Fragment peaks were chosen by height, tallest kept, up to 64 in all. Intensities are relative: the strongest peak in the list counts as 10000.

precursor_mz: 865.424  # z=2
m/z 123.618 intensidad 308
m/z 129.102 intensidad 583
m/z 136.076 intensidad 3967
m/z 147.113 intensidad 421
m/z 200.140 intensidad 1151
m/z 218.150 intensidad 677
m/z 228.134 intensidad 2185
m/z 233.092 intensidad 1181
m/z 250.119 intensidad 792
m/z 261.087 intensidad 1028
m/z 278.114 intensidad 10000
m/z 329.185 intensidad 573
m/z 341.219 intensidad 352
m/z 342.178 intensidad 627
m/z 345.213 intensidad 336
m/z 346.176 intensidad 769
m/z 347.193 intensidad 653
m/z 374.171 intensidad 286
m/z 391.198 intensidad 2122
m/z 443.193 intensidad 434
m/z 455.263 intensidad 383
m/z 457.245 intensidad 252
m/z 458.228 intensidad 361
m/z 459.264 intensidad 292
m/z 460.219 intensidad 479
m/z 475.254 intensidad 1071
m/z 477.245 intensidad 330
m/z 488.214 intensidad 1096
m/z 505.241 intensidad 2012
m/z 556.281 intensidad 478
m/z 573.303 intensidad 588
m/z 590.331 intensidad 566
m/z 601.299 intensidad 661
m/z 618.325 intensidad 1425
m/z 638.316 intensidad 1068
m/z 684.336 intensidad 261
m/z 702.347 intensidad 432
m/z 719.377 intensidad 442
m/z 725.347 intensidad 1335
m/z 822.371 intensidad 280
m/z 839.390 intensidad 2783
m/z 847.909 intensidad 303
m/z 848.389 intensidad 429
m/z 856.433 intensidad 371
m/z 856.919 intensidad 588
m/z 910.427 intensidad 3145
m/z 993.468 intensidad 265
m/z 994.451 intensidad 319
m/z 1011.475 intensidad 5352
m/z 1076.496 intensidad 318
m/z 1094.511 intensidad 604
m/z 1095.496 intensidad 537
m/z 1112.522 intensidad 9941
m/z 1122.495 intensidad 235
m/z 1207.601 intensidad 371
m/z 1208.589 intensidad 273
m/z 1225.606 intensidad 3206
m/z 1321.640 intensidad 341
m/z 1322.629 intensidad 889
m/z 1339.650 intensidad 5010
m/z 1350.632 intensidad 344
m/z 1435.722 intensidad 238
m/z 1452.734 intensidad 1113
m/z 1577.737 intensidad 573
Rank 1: YNINLTTANSYQEAK - 99%
Chemical formula: C75H116N20O27
Monoisotopic mass: 1728.8319 Da
Bonds covered: 13 of 14
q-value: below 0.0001
Protein: Response regulator receiver (Celly_2658, F0R9Y0)
Species: Cellulophaga lytica
Precursor neutral mass: 1728.833 Da
Residues the ladder does not order: Y1-N2
Annotation: 147.113 y(1) | 218.150 y(2) | 347.193 y(3) | 475.254 y(4) | 638.316 y(5) | 725.347 y(6) | 839.390 y(7) | 910.427 y(8) | 1011.475 y(9) | 1112.522 y(10) | 1225.606 y(11) | 1339.650 y(12) | 1452.734 y(13) | 278.114 b(2) | 391.198 b(3) | 505.241 b(4) | 618.325 b(5) | 719.377 b(6) | 129.102 y(1)-H2O | 200.140 y(2)-H2O | 329.185 y(3)-H2O | 457.245 y(4)-H2O | 458.228 y(4)-NH3 | 822.371 y(7)-NH3 | 993.468 y(9)-H2O | 994.451 y(9)-NH3 | 1094.511 y(10)-H2O | 1095.496 y(10)-NH3 | 1207.601 y(11)-H2O | 1208.589 y(11)-NH3 | 1321.640 y(12)-H2O | 1322.629 y(12)-NH3 | 261.087 b(2)-NH3 | 374.171 b(3)-NH3 | 488.214 b(4)-NH3 | 601.299 b(5)-NH3 | 702.347 b(6)-NH3 | 250.119 a(2) | 477.245 a(4) | 590.331 a(5) | 228.134 int(NI) | 341.219 int(INL) | 342.178 int(NIN) | 455.263 int(NINL) | 136.076 immonium Y

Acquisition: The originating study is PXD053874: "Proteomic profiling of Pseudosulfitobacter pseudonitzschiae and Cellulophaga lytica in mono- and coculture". The study's record names Cellulophaga lytica and Pseudosulfitobacter pseudonitzschiae. Conditions of this sample: material: cells from agar colonies; medium: RMAR agar (1.2% agar). Digestion was done with trypsin. MS2 spectra: HCD, acquired on Orbitrap Exploris 480.